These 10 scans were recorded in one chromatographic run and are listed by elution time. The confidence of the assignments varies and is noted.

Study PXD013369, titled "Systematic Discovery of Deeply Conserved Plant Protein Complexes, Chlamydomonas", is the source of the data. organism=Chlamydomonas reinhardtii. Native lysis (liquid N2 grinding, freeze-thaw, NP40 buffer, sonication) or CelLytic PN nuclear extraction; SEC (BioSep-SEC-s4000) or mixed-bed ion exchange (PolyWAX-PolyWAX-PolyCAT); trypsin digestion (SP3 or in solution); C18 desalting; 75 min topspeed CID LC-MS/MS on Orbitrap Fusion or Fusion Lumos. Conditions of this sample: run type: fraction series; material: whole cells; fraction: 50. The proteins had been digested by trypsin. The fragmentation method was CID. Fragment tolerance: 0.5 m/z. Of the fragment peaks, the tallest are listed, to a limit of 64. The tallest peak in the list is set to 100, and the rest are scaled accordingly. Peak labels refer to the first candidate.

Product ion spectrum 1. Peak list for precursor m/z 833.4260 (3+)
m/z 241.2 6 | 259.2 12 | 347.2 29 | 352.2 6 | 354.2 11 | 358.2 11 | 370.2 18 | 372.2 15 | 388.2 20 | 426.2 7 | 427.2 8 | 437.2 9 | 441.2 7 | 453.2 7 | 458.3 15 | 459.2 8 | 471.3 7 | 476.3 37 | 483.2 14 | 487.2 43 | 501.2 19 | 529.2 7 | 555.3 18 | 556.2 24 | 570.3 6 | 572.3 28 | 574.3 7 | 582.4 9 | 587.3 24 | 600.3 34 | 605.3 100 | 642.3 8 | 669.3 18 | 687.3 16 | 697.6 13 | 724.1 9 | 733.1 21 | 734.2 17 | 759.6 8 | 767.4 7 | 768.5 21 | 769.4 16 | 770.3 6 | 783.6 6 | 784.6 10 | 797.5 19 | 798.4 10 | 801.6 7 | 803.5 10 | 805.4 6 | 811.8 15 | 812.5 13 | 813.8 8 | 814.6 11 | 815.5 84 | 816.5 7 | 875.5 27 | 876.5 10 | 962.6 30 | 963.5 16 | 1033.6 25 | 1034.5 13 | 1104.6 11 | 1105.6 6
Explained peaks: 354.2 is b5-NH3 | 471.3 is a7 | 697.6 is b17(2+) | 724.1 is b18-H2O(2+) | 733.1 is b18(2+) | 768.5 is b19(2+) | 811.8 is b20(2+) | 875.5 is y8 | 876.5 is y8 iso1 | 962.6 is y9 | 963.5 is y9 iso1 | 1033.6 is y10 | 1034.5 is y10 iso1 | 1104.6 is y11
Rank 1: GKGGAAGQAAPAGEAAQAASPQTSTLTK selected as M+1 (toss-up)
Measured neutral mass: 2497.256 Da (M+1 peak)

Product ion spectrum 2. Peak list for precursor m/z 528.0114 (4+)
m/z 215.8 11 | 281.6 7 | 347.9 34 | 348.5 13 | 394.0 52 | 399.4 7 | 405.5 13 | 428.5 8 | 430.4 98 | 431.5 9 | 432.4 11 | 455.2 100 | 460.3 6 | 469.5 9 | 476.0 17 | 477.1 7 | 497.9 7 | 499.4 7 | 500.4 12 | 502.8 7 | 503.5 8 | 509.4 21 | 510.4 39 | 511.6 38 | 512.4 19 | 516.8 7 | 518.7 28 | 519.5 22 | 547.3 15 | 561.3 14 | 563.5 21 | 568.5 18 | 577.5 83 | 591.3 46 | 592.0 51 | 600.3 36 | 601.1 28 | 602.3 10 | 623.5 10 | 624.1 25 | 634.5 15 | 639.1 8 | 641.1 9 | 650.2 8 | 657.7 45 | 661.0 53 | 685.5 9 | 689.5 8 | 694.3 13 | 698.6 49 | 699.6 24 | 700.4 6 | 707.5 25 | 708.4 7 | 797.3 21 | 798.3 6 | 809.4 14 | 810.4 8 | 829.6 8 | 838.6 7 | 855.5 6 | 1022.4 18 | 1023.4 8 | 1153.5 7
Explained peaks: 347.9 is y5(2+) | 405.5 is y6(2+) | 432.4 is y3 | 460.3 is b9-H2O(2+) | 469.5 is b9(2+) | 547.3 is y4 | 591.3 is b11-H2O(2+) | 600.3 is b11(2+) | 641.1 is b12-H2O(2+) | 650.2 is b12(2+) | 657.7 is y17(3+) | 694.3 is y5 | 698.6 is b13-H2O(2+) | 707.5 is b13(2+) | 809.4 is y6 | 810.4 is y6 iso1 | 829.6 is b15-H2O(2+) | 1153.5 is y9-NH3
Rank 1: HTGGLRDTVFDVDFDKER selected as M+2 (near certain)
Theoretical neutral mass: 2106.0130 Da
Measured neutral mass: 2108.016 Da (M+2 peak)
Order not fixed by the main ion series: T2-V9, F10-D11, K16-R18

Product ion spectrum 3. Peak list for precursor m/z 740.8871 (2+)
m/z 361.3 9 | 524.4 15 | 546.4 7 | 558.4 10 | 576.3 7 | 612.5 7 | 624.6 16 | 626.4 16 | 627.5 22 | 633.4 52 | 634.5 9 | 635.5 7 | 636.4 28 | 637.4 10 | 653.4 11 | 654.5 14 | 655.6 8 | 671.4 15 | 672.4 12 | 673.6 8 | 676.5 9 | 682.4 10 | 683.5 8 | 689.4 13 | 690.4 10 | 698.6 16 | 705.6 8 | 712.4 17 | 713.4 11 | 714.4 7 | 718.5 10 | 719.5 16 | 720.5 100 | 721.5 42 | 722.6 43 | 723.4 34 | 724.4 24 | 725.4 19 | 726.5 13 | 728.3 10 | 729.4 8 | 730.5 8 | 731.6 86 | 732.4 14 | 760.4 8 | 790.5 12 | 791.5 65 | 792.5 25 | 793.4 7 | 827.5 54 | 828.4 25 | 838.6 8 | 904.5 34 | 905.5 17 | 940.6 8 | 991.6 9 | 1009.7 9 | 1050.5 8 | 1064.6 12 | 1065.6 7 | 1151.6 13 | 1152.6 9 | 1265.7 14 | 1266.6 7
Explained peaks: 361.3 is y3 | 524.4 is y4 | 558.4 is b5-H2O | 576.3 is b5 | 633.4 is y11(2+) | 671.4 is b6-H2O | 689.4 is b6 | 720.5 is y6 | 721.5 is y6 iso1 | 731.6 is precursor-H2O(2+) | 760.4 is b7 | 791.5 is y7 | 792.5 is y7 iso1 | 904.5 is y8 | 905.5 is y8 iso1 | 1064.6 is y9 | 1065.6 is y9 iso1 | 1151.6 is y10 | 1152.6 is y10 iso1 | 1265.7 is y11 | 1266.6 is y11 iso1
Rank 1: TINSC[+57.0215]LAPVYSVR selected as M+1 (near certain)
Theoretical neutral mass: 1478.7551 Da
Measured neutral mass: 1479.760 Da (M+1 peak)
Order not fixed by the main ion series: T1-I2, P8-V9, S11-R13

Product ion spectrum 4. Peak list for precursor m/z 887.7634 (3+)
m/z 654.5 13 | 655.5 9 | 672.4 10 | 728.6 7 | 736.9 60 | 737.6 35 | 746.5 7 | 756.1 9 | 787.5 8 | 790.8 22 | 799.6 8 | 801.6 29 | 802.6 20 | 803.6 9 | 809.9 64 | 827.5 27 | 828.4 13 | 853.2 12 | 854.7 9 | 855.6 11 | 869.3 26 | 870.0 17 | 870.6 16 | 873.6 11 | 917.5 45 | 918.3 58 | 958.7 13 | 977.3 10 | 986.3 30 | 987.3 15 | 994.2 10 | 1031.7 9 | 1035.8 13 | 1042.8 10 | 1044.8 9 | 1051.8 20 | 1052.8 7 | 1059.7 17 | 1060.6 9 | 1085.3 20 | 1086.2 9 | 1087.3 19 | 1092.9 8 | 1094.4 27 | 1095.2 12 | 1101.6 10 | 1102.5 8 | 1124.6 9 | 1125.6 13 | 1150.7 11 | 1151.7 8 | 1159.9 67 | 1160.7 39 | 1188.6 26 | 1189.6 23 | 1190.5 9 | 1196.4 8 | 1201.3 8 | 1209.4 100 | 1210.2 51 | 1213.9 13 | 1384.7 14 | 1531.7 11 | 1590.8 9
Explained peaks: 756.1 is y14(2+) | 801.6 is b16(2+) | 809.9 is y23(3+) | 827.5 is b8 | 828.4 is b8 iso1 | 855.6 is y8-H2O | 869.3 is y16(2+) | 873.6 is y8 | 917.5 is y17(2+) | 958.7 is b18(2+) | 986.3 is y18(2+) | 994.2 is b19(2+) | 1044.8 is b20(2+) | 1051.8 is y19(2+) | 1059.7 is y9 | 1060.6 is y9 iso1 | 1087.3 is y20(2+) | 1094.4 is b21(2+) | 1150.7 is b22-H2O(2+) or b11 | 1159.9 is b22(2+) | 1196.4 is y10 | 1209.4 is b23(2+) | 1213.9 is y23(2+)
Rank 1: SFGPVAMHPPEAGGEHWQATVMVPK selected as M+1 (near certain)
Theoretical neutral mass: 2659.2675 Da
Measured neutral mass: 2660.268 Da (M+1 peak)
Order not fixed by the main ion series: S1-F2, G3-V5, P10-E11, A12-E15, P24-K25

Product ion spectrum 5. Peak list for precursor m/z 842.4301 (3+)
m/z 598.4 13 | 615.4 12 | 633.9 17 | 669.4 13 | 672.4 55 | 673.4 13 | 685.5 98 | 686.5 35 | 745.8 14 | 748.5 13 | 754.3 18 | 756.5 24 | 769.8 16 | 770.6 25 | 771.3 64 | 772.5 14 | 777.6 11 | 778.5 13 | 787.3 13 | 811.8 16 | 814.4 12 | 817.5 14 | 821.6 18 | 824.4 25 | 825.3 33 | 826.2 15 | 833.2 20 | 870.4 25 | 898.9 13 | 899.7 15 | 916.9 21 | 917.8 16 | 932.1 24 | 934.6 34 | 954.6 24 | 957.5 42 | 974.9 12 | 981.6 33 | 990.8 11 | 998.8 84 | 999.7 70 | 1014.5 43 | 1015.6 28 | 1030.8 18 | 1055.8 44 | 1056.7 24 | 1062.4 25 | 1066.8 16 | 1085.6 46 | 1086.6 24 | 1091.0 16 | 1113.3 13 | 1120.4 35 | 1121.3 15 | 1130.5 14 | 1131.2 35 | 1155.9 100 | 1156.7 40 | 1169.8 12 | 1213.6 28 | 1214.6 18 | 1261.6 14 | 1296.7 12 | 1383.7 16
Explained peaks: 615.4 is y5 | 672.4 is y6 | 673.4 is y6 iso1 | 769.8 is y15(2+) | 771.3 is y7 | 772.5 is y7 iso1 | 777.6 is b15(2+) | 898.9 is y17(2+) | 934.6 is y18(2+) | 998.8 is y19(2+) | 1055.8 is y20(2+) | 1120.4 is y21(2+) | 1155.9 is y22(2+) | 1296.7 is b13
Rank 1: TLAEIEAEEGGPVKESLVGMAHTR selected as M+1 (near certain)
Theoretical neutral mass: 2523.2639 Da
Measured neutral mass: 2524.268 Da (M+1 peak)
Order not fixed by the main ion series: T1-L2, G10-V13, K14-E15, S16-L17, M20-R24

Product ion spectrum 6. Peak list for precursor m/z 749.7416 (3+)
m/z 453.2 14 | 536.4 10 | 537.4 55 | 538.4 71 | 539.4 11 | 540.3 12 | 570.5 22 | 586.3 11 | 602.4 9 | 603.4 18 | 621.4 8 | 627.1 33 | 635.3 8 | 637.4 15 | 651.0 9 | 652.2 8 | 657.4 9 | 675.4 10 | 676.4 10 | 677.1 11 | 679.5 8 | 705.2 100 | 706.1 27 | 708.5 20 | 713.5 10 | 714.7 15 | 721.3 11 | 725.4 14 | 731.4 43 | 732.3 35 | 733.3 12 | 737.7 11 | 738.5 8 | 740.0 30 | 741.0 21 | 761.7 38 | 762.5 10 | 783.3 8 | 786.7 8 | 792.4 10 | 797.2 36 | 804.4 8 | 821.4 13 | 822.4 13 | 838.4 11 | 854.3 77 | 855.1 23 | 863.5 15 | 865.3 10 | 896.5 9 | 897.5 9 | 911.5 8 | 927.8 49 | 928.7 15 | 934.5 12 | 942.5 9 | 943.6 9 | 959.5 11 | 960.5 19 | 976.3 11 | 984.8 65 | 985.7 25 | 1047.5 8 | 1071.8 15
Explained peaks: 540.3 is b4 | 570.5 is y11(2+) | 627.1 is y12(2+) | 705.2 is y14(2+) | 725.4 is b6 | 761.7 is y15(2+) | 797.2 is y16(2+) | 821.4 is b7-NH3 | 838.4 is b7 | 854.3 is y17(2+) | 927.8 is y18(2+) | 984.8 is y19(2+)
Rank 1: DYNFNALGVLPAGGHLHPLLK selected as M+1 (very likely)
Theoretical neutral mass: 2245.2008 Da
Measured neutral mass: 2246.203 Da (M+1 peak)
Order not fixed by the main ion series: D1-Y2, G8-V9, P11-K21

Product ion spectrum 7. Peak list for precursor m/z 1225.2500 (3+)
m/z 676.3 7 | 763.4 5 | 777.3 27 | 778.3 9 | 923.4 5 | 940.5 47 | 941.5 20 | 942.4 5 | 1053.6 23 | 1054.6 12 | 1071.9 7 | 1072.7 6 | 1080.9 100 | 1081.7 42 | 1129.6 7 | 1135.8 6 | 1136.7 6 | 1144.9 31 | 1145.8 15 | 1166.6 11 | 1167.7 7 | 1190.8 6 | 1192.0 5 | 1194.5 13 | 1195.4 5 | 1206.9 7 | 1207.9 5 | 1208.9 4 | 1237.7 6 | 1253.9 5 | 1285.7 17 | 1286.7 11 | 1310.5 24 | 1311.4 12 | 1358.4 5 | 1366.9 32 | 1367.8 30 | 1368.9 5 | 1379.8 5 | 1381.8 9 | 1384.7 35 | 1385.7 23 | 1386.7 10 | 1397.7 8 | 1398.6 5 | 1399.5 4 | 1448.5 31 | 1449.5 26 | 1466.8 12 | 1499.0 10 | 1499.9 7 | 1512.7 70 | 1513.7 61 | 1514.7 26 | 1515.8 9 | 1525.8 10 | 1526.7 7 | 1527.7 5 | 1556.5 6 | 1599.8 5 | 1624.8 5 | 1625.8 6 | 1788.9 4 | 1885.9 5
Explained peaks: 676.3 is y6 | 763.4 is y13(2+) | 777.3 is y7 | 778.3 is y7 iso1 | 923.4 is y8-NH3 | 940.5 is y8 | 941.5 is y8 iso1 | 1053.6 is y9 | 1054.6 is y9 iso1 | 1080.9 is y19(2+) | 1135.8 is y20-H2O(2+) | 1144.9 is y20(2+) | 1166.6 is y10 | 1167.7 is y10 iso1 | 1194.5 is y21(2+) | 1237.7 is y11 | 1253.9 is b23(2+) | 1285.7 is b12 | 1286.7 is b12 iso1 | 1310.5 is b24(2+) | 1366.9 is b25(2+) | 1384.7 is b13 | 1385.7 is b13 iso1 | 1397.7 is y12 | 1398.6 is y12 iso1 | 1448.5 is b26(2+) | 1499.0 is b27(2+) | 1512.7 is b14 | 1513.7 is b14 iso1 | 1525.8 is y13 | 1526.7 is y13 iso1 | 1624.8 is y14
Rank 1: AFAMEIAHEEGVVQPGFAYVQC[+57.0215]ALLYTNSNGER selected as M+2 (toss-up); or AFAMEIAHEEGVVQPGFAYVQ[+0.9840]C[+57.0215]ALLYTNSNGER selected as M+1 (long shot); or AFAMEIAHEEGVVQ[+0.9840]PGFAYVQC[+57.0215]ALLYTNSNGER selected as M+1 (long shot)
Measured neutral mass: 3672.728 Da (M+2 peak)

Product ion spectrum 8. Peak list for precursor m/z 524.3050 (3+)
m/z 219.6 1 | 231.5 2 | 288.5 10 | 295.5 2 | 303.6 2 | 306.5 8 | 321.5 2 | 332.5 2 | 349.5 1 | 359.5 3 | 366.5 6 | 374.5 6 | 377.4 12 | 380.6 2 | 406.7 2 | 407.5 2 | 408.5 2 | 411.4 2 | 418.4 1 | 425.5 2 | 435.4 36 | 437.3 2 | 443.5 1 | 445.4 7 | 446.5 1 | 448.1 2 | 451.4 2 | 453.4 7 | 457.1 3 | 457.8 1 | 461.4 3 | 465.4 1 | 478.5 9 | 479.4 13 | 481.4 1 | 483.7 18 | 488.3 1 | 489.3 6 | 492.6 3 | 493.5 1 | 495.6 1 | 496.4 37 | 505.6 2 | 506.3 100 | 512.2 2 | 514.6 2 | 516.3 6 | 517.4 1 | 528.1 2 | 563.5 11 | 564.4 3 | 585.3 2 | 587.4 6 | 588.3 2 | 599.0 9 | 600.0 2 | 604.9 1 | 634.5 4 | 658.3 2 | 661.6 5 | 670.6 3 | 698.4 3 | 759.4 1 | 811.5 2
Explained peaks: 445.4 is y4 | 446.5 is y4 iso1 | 457.1 is b9(2+) | 483.7 is b10-H2O(2+) | 492.6 is b10(2+) | 496.4 is b5-H2O | 516.3 is y5 | 517.4 is y5 iso1 | 563.5 is b12(2+) | 587.4 is y6 | 588.3 is y6 iso1 | 599.0 is b13(2+) | 634.5 is b14(2+)
Rank 1: TELVAALLTAAAAAQR selected as M+1 (near certain)
Theoretical neutral mass: 1568.8886 Da
Measured neutral mass: 1569.893 Da (M+1 peak)
Order not fixed by the main ion series: T1-T9, Q15-R16

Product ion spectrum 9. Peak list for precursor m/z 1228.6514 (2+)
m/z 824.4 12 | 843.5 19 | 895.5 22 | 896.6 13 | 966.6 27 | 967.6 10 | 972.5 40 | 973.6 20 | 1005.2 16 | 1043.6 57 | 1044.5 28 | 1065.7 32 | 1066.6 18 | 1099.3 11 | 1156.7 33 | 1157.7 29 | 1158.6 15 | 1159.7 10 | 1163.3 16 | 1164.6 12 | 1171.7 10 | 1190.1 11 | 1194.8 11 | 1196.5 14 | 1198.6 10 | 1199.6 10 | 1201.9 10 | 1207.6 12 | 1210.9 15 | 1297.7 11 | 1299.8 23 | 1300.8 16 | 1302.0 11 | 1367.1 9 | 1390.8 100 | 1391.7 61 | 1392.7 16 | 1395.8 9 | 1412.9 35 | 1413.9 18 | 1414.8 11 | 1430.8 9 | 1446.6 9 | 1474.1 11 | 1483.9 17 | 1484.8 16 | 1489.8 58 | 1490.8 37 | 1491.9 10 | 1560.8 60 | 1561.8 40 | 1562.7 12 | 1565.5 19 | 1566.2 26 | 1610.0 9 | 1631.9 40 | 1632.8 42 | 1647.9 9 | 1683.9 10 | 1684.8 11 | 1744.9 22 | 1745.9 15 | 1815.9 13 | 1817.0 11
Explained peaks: 824.4 is b9 | 843.5 is y8 | 895.5 is b10 | 896.6 is b10 iso1 | 966.6 is b11 | 967.6 is b11 iso1 | 972.5 is y9 | 973.6 is y9 iso1 | 1043.6 is y10 | 1044.5 is y10 iso1 | 1065.7 is b12 | 1066.6 is b12 iso1 | 1156.7 is y11 | 1157.7 is y11 iso1 | 1299.8 is b14 | 1300.8 is b14 iso1 | 1390.8 is y13 | 1391.7 is y13 iso1 | 1395.8 is b15-NH3 | 1412.9 is b15 | 1413.9 is b15 iso1 | 1483.9 is b16 | 1484.8 is b16 iso1 | 1489.8 is y14 | 1490.8 is y14 iso1 | 1560.8 is y15 | 1561.8 is y15 iso1 | 1631.9 is y16 | 1632.8 is y16 iso1 | 1683.9 is b18 | 1684.8 is b18 iso1 | 1744.9 is y17 | 1745.9 is y17 iso1 | 1815.9 is y18 | 1817.0 is y18 iso1
Rank 1: AAAGLQQALAAVYALAEAQEAEPAK selected as M+1 (very likely)
Theoretical neutral mass: 2454.2755 Da
Measured neutral mass: 2455.288 Da (M+1 peak)
Order not fixed by the main ion series: A1-Q7, Y13-A14, Q19-K25

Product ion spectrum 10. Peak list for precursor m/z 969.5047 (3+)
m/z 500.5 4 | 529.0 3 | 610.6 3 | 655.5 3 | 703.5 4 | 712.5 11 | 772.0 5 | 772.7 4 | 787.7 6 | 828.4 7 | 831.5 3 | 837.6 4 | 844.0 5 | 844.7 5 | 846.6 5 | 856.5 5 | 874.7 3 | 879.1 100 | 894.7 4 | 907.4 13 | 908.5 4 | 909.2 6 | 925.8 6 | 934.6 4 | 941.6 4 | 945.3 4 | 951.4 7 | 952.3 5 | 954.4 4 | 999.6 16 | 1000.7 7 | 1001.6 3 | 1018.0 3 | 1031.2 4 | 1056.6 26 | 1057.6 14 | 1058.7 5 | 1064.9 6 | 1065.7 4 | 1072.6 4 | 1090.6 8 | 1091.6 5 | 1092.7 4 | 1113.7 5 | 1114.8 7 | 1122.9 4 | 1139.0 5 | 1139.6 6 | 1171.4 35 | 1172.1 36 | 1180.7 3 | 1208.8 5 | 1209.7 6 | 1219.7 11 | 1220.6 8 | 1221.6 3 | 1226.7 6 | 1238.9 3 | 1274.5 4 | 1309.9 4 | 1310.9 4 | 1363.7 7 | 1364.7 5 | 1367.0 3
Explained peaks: 703.5 is y7 | 772.0 is y15(2+) | 831.5 is y8 | 844.0 is b17(2+) | 846.6 is b9 | 999.6 is y10 | 1000.7 is y10 iso1 | 1056.6 is y11 | 1057.6 is y11 iso1 | 1072.6 is b11-H2O | 1090.6 is b11 | 1091.6 is b11 iso1 | 1171.4 is y23-H2O(2+) | 1219.7 is y12 | 1220.6 is y12 iso1 | 1363.7 is b14 | 1364.7 is b14 iso1
Rank 1: ASFGALDALMLSDAPLLYGPAQMAAAALR selected as M+1 (very likely)
Theoretical neutral mass: 2904.4878 Da
Measured neutral mass: 2905.492 Da (M+1 peak)
Order not fixed by the main ion series: A1-L9, M10-L11, S12-A14, P15-L17, P20-A21, M23-R29